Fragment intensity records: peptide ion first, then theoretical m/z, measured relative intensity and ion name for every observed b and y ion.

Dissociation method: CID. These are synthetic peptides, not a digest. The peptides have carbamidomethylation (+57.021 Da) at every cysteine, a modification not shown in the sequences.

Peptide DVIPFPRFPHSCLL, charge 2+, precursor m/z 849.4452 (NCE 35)
245.186 1 y2+
328.187 2 b3+
405.217 1 y3+
413.235 1 b7++
425.239 1 b4+
437.218 1 y7++
492.249 2 y4+
515.269 1 y8++
535.295 1 b9++
563.795 16 y9++
572.308 2 b5+
603.825 2 b10++
629.308 3 y5+
637.329 2 y10++
647.341 2 b11++
669.361 1 b6+
685.856 100 y11++
726.360 10 y6+
727.356 17 b12++
742.398 13 y12++
783.898 20 b13++
791.932 7 y13++
825.462 3 b7+

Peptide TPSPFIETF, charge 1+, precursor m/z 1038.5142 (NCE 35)
383.193 1 b4+
396.177 2 y3+
509.261 2 y4+
530.261 14 b5+
643.345 42 b6+
656.329 1 y5+
753.382 100 y6+
772.388 62 b7+
840.414 30 y7+
873.435 36 b8+
937.467 8 y8+

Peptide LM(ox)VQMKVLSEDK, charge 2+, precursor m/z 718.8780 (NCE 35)
261.127 15 b2+
262.140 19 y2+
360.195 11 b3+
374.198 4 b6++
391.182 5 y3+
475.255 6 y8++
478.214 22 y4+
480.274 3 b8++
488.254 11 b4+
539.284 8 y9++
588.312 51 b10++
588.818 51 y10++
591.298 32 y5+
619.294 17 b5+
662.336 37 y11++
690.367 100 y6+
747.389 7 b6+
818.462 22 y7+
846.458 19 b7+
949.502 26 y8+
959.542 22 b8+
1046.574 8 b9+
1077.561 22 y9+
1175.616 18 b10+
1176.629 49 y10+
1290.643 28 b11+
1323.665 1 y11+

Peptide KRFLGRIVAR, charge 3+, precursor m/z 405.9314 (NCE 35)
123.582 1 y2++
143.105 1 b2++
173.116 2 y3++
175.119 31 y1+
246.156 18 y2+
273.182 2 b4++
285.203 9 b2+
301.692 2 b5++
307.708 6 y5++
336.219 9 y6++
345.224 31 y3+
379.743 58 b6++
392.761 11 y7++
432.272 5 b3+
436.285 11 b7++
458.309 59 y4+
466.295 100 y8++
485.819 16 b8++
521.338 35 b9++
544.346 3 y9++
545.356 4 b4+
602.377 5 b5+
614.410 1 y5+
671.431 1 y6+
758.478 1 b6+
784.515 1 y7+
871.562 1 b7+
931.584 1 y8+
970.631 1 b8+

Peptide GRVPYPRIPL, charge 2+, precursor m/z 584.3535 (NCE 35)
214.130 20 b2+
229.155 24 y2+
287.161 1 b5++
298.200 1 y5++
313.198 10 b3+
335.687 3 b6++
342.239 6 y3+
410.251 1 b4+
413.738 100 b7++
428.258 10 y7++
470.280 21 b8++
477.792 6 y8++
498.340 7 y4+
518.806 42 b9++
555.843 7 y9++
573.314 17 b5+
595.393 23 y5+
670.367 8 b6+
758.456 4 y6+
826.468 4 b7+
855.509 71 y7+
939.552 2 b8+
954.577 34 y8+
1036.605 1 b9+

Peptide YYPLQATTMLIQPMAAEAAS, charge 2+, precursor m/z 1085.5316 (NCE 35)
327.134 1 b2+
377.167 1 y4+
424.187 1 b3+
448.204 2 y5+
519.241 1 y6+
537.271 1 b4+
665.329 5 b5+
736.366 7 b6+
747.334 35 y8+
837.414 5 b7+
875.393 29 y9+
938.462 8 b8+
988.477 19 y10+
1069.502 34 b9+
1101.561 9 y11+
1182.586 33 b10+
1232.601 8 y12+
1295.670 100 b11+
1333.649 4 y13+
1423.729 70 b12+
1434.697 6 y14+
1505.734 5 y15+
1520.782 1 b13+
1651.822 4 b14+
1722.859 5 b15+
1793.896 2 b16+
1922.939 6 b17+
1993.976 1 b18+

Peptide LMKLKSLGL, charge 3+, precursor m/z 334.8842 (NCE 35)
132.102 16 y1+
187.117 1 b3++
189.123 8 y2+
243.659 1 b4++
245.132 14 b2+
315.713 5 y6++
351.223 1 b6++
373.227 2 b3+
379.760 18 y7++
389.239 1 y4+
407.765 10 b7++
436.275 100 b8++
445.281 83 y8++
486.311 1 b4+
517.334 2 y5+
614.406 1 b5+
630.419 2 y6+
701.438 1 b6+
758.513 2 y7+

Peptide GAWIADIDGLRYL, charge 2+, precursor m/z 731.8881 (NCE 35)
295.165 36 y2+
315.145 7 b3+
368.703 1 y6++
425.245 1 y7++
428.229 11 b4+
451.266 39 y3+
499.266 16 b5+
518.277 2 y9++
564.350 7 y4+
584.809 94 b11++
614.293 10 b6+
621.372 25 y5+
666.341 57 b12++
667.859 20 y11++
703.377 13 y12++
736.399 4 y6+
842.404 10 b8+
849.483 8 y7+
899.426 6 b9+
964.510 22 y8+
1012.510 32 b10+
1035.547 24 y9+
1148.631 6 y10+
1168.611 100 b11+
1331.674 4 b12+
1334.710 1 y11+

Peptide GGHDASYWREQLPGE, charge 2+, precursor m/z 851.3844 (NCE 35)
252.109 1 b3+
302.135 29 y3+
367.136 3 b4+
414.714 1 y7++
415.219 7 y4+
437.678 1 b8++
438.173 4 b5+
515.728 1 b9++
525.205 3 b6+
543.277 1 y5+
580.249 1 b10++
589.285 1 y9++
644.279 14 b11++
668.320 1 y11++
672.320 1 y6+
688.269 7 b7+
700.821 58 b12++
725.833 1 y12++
749.347 8 b13++
777.858 9 b14++
794.363 15 y13++
822.874 1 y14++
828.421 10 y7+
874.348 6 b8+
1014.500 12 y8+
1030.449 5 b9+
1159.492 5 b10+
1177.564 7 y9+
1264.596 8 y10+
1287.550 16 b11+
1335.633 5 y11+
1400.634 100 b12+
1450.660 4 y12+
1554.708 1 b14+
1644.740 1 y14+

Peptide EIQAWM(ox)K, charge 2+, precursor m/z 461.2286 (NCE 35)
147.113 3 y1+
243.134 7 b2+
276.136 1 y4++
294.148 35 y2+
340.165 29 y5++
371.193 4 b3+
396.707 2 y6++
442.230 3 b4+
480.228 52 y3+
551.265 100 y4+
628.309 1 b5+
679.323 28 y5+
775.344 2 b6+

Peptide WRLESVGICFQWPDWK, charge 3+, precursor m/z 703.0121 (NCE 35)
273.140 1 y4++
333.192 16 y2+
336.677 1 b5++
343.188 3 b2+
366.179 1 y5++
386.211 1 b6++
430.208 5 y6++
448.219 6 y3+
456.272 2 b3+
471.264 15 b8++
503.743 13 y7++
545.272 100 y4+
551.279 23 b9++
583.758 29 y8++
585.314 10 b4+
624.813 14 b10++
640.300 13 y9++
668.811 15 y10++
672.346 11 b5+
688.843 70 b11++
718.345 6 y11++
731.351 50 y5+
761.861 2 y12++
771.415 13 b6+
781.882 93 b12++
826.382 3 y13++
828.436 11 b7+
830.409 9 b13++
859.410 24 y6+
882.924 13 y14++
887.922 28 b14++
941.520 25 b8+
980.962 80 b15++
1006.478 29 y7+
1101.551 7 b9+
1166.509 15 y8+
1248.619 2 b10+
1279.593 1 y9+
1336.614 1 y10+
1376.678 2 b11+
1435.683 1 y11+
1562.757 1 b12+